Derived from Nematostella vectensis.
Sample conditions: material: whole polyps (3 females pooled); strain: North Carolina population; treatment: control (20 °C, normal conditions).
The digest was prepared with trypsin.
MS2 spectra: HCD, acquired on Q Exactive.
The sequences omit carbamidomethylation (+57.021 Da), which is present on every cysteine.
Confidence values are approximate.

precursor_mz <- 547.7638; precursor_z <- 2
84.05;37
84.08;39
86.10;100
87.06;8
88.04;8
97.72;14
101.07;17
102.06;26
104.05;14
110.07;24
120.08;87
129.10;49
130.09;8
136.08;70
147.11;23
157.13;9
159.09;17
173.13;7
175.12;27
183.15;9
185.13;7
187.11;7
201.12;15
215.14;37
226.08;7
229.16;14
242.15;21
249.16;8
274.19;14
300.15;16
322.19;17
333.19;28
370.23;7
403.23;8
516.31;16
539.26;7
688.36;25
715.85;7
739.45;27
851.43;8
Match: ENYGDLEVR (confidence 0.99)
Modified residues: none | Elemental formula: C46H71N13O18 | Calculated mass: 1093.5040 Da | Precursor mass error: +8.3 ppm | Intensity explained: 40% | Backbone bonds with an ion: 6 of 8 | Source protein: JmjC domain-containing protein (NEMVEDRAFT_v1g172835, A7SPF6) | Precursor neutral mass: 1093.513 Da
Fragment assignments: 84.05 immonium E-H2O; 86.10 immonium L/I; 87.06 immonium N; 88.04 immonium D; 102.06 a1; 136.08 immonium Y; 175.12 y1; 226.08 b2-H2O; 274.19 y2; 403.23 y3; 516.31 y4; 688.36 y6; 851.43 y7